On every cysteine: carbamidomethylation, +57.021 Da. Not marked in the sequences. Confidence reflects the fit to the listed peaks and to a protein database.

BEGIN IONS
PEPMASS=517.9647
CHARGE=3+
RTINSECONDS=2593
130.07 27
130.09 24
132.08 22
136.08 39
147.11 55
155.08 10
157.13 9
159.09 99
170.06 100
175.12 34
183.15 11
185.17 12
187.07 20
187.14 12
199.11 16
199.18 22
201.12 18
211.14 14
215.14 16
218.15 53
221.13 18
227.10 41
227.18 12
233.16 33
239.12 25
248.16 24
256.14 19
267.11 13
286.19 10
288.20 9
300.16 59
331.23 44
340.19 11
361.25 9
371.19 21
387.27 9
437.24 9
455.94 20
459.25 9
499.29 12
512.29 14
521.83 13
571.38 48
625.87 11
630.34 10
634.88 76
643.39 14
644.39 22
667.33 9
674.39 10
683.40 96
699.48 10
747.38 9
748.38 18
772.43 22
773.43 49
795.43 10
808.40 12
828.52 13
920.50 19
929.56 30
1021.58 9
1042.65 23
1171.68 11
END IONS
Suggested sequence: WPPEITEKPLLTK, 99%
Modifications: none; Chemical formula: C74H118N16O20; Calculated mass: 1550.8708 Da; Mass error: +0.9 ppm; Matched intensity: 41%; Residues the ladder does not order: P9-L10
Peak annotations: 130.09 y1-NH3; 147.11 y1; 159.09 Imm-W; 248.16 y2; 256.14 a2; 286.19 y5++; 340.19 internal-PEI; 361.25 y3; 437.24 internal-PPEI; 455.94 y12+++; 512.29 prec-NH3+++; 521.83 y9++; 571.38 y5; 625.87 y11-H2O++; 634.88 y11++; 667.33 internal-PPEITE; 674.39 y12-H2O++; 683.40 y12++; 699.48 y6; 828.52 y7; 929.56 y8; 1042.65 y9; 1171.68 y10

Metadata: Enzyme used for proteolysis: trypsin. Data were collected on Orbitrap Fusion Lumos.